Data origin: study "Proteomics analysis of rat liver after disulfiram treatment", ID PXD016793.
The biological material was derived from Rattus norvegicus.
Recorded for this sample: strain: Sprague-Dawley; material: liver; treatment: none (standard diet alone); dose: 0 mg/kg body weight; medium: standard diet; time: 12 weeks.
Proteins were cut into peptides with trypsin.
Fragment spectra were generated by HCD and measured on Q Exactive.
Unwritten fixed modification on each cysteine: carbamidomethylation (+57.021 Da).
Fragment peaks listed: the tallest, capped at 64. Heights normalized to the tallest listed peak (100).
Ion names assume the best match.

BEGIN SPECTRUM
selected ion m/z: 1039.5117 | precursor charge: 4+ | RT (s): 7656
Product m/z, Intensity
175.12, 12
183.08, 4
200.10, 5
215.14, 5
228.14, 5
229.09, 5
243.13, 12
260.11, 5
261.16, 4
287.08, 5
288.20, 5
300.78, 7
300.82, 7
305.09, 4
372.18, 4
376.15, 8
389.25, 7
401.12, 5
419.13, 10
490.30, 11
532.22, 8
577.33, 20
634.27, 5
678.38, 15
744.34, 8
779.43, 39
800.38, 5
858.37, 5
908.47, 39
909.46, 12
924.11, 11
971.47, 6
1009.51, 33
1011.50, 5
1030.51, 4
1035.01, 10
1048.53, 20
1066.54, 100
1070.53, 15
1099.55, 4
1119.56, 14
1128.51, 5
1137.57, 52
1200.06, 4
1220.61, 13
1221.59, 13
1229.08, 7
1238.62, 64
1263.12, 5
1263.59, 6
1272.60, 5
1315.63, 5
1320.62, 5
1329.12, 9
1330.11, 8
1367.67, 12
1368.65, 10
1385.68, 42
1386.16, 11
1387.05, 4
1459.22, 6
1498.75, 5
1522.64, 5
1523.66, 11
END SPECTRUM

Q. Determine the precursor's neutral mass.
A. M = (m/z − 1.00728) × 4 = 4154.018 Da.

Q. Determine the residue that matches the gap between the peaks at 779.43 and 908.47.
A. The gap amounts to 129.04; the matching residue is glutamate (E) at residue mass 129.04.

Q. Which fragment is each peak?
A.
y1 +R: 175.12
y2 +L: 288.20
y3 +T: 389.25
y4 +T: 490.30
y5 +S: 577.33
y6 +T: 678.38
y7 +T: 779.43
y8 +E: 908.47
y9 +T: 1009.51
y10 +G: 1066.54
y11 +A: 1137.57
y12 +T: 1238.62
y13 +F: 1385.68
y14 +L: 1498.75
b2 +IE: 243.13
b3 +E: 372.18
b6 +EKD: 744.34
b7 +N: 858.37
b8 +L: 971.47
b9 +K: 1099.55
b11 +SE: 1315.63
b13(2+) +FH: 800.38
b17(2+): 1035.01
b18(2+) +A: 1070.53
b23(2+): 1329.12
b24(3+) +L: 924.11
b25(2+) +F: 1459.22
b27(3+) +TA: 1030.51
y10-18: 1048.53
y11-18: 1119.56
y12-18: 1220.61
y12-17: 1221.59
y13-18: 1367.67
y13-17: 1368.65
b22-18(2+): 1263.12
b22-17(2+): 1263.59
b23-17(2+): 1320.62
a2: 215.14
internal VC: 260.11
internal LF: 261.16
internal CGS-18: 287.08
internal CGS: 305.09
internal CGSN: 419.13

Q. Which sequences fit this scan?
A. IEEEKDNLKSEFHLENLAVCGSNLFTAGTETTSTTLR
Conf.: 99%

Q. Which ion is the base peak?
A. m/z 1066.54 is labelled y10, which refers to the last 10 residues (GTETTSTTLR), charge 1+.